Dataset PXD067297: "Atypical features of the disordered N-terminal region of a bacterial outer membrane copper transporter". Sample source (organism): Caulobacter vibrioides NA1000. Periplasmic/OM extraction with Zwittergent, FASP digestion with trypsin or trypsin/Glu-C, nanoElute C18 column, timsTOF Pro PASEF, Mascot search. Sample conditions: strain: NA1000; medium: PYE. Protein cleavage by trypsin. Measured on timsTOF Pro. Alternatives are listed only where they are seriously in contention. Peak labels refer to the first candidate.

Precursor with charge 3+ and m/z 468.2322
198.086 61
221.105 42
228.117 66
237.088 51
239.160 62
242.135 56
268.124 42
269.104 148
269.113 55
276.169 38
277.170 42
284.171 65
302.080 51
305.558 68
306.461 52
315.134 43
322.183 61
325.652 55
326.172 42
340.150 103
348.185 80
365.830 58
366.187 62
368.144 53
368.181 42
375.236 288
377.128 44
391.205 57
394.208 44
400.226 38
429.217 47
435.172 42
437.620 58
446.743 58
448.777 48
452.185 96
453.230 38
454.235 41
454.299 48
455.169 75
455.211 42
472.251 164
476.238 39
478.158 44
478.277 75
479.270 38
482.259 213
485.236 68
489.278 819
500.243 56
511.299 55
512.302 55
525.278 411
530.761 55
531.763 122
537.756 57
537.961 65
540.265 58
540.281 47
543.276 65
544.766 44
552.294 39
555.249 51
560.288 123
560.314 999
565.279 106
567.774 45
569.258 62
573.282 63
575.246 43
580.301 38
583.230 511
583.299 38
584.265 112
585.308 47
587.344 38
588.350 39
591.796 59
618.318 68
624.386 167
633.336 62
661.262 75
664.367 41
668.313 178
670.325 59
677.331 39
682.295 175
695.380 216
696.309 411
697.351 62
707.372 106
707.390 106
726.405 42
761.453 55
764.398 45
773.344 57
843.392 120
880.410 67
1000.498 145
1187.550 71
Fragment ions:
y_2 +TR	276.169
y_3 +V	375.236
y_4 +N	489.278
y_5 +A	560.314
y_6 +F	707.390
b_2 +MH	269.104
b_3 +A	340.150
b_6 +GAD	583.230
b_7 +L	696.309
b_8 +F	843.392
y_4-NH3	472.251
Suggested sequence: MHAGADLFANVTR (99%)
Modified residues: none | Chemical formula: C60H95N19O18S | Calculated monoisotopic mass: 1401.6823 Da | Explained intensity: 37% | From protein: Poly(3-hydroxyalkanoate) depolymerase (CCNA_00250, A0A0H3C4T8) | Protein positions: 43-55 | Measured neutral mass: 1401.675 Da | Residues the ladder does not order: M1-H2, G4-D6, T12-R13
Probably co-isolated: VRPGDLGVDAMHINLHK (4+), giving y_2 284.171, y_4 511.299, b_5 525.278, y_5 624.386, b_7 695.380